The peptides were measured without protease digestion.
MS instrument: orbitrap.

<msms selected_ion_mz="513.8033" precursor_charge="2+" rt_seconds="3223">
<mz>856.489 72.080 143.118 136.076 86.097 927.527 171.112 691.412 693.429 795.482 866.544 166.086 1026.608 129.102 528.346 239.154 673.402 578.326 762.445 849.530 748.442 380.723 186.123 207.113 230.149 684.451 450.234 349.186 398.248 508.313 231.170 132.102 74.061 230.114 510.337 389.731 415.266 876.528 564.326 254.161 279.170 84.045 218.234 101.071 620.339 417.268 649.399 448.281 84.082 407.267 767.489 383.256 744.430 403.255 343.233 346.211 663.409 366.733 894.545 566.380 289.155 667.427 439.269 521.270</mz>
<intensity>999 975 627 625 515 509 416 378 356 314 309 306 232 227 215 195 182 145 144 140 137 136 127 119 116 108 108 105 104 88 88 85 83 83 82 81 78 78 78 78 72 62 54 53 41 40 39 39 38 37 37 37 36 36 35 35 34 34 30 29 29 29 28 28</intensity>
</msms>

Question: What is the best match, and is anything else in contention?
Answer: VAYGKTKIF
Confidence in the match: 99%
Close rivals: nothing close

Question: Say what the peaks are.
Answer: imm. V = 72.08; imm. T = 74.06; imm. K-NH3 = 84.08; imm. L/I = 86.10; imm. Y = 136.08; a2 = 143.12; y1 = 166.09; b2 = 171.11; int(GK) = 186.12; int(KT) = 230.15; y2 = 279.17; int(TKI) = 343.23; int(YGK) = 349.19; y3 = 407.27; int(GKTK) = 415.27; int(YGKT) = 450.23; y4 = 508.31; b6 = 620.34; y6 = 693.43; b7 = 748.44; y7 = 856.49; y8 = 927.53

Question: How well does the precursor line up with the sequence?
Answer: The calculated value is m/z 513.8028, and the resulting error is +1.1 ppm.

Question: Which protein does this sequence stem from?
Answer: Unconventional myosin-Id (MYO1D, O94832), residues 672 to 680.